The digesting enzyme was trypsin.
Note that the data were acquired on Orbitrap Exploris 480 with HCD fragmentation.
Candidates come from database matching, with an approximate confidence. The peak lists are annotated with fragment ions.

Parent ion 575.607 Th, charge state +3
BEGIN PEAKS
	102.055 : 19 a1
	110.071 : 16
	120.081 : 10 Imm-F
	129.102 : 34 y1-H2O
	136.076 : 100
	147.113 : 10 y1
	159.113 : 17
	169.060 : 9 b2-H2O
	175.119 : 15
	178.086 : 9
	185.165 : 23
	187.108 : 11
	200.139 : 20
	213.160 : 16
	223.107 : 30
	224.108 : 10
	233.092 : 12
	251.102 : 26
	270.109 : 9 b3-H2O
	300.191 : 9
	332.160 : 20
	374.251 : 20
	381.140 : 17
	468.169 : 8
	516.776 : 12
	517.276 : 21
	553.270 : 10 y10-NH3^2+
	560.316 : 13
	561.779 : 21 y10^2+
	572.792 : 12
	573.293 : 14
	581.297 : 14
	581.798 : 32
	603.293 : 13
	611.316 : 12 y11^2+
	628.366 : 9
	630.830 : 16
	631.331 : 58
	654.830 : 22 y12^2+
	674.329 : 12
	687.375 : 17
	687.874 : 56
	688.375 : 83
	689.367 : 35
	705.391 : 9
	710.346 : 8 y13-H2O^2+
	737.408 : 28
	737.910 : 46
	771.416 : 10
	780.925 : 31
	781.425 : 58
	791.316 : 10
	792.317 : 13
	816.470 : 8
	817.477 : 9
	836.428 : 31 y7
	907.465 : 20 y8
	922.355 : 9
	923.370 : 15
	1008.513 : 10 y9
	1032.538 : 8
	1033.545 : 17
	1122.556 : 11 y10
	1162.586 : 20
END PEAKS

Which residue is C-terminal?
K, that is, lysine.

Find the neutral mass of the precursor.
1723.799 Da = 3 × (m/z − 1.00728).

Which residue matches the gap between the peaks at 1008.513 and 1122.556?
Delta = 114.043; match: asparagine (N) (residue mass 114.043).

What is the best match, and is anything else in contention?
  EGTESVNTAFDARAEK (99%)
Likely interfering peptide: YSVLVESEKQADKAR (3+), giving y1 175.119, b2 251.102, y3 374.251, y5 560.316, y6 688.375, y7 816.470, y9 1032.538